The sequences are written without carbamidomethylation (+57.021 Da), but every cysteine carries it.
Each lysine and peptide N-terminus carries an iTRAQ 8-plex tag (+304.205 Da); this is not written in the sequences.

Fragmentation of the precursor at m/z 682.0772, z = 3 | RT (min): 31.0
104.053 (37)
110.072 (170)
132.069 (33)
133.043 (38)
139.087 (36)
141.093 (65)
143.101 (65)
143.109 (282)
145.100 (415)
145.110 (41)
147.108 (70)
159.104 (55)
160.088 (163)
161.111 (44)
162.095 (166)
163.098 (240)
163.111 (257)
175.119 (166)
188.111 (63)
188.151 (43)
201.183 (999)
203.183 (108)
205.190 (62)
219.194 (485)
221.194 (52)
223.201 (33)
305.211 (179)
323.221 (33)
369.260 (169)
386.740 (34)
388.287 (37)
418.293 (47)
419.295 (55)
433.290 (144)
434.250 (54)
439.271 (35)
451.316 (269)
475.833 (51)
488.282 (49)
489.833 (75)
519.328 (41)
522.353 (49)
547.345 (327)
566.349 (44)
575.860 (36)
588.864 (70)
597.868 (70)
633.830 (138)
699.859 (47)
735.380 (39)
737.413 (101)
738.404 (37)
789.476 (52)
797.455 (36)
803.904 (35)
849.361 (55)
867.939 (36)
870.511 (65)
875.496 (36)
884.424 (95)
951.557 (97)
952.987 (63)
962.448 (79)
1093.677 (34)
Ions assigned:
mz,ion
547.345,b4 2+
451.316,y1
305.211,tag ion
369.260,b1 2+
433.290,b2 2+
737.413,y4
951.557,y6
489.833,b3 2+
588.864,b5-H2O 2+
597.868,b5 2+
566.349,y2
797.455,b9 2+
1093.677,b4
ID: KQLDTLGNDK
Estimated confidence: near certain
Calculated monoisotopic mass: 2043.2092 Da
Precursor mass error: +0.3 ppm
Backbone bonds with an ion: 8 of 9
Protein match: Keratin, type II cytoskeletal 4 (KRT4, P19013)
Taxon: Homo sapiens

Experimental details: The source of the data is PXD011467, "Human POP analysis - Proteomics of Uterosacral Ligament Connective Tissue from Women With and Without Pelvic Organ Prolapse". Derived from Homo sapiens. The sample: material: uterosacral ligament connective tissue. The digesting enzyme was trypsin. Instrument | Q Exactive.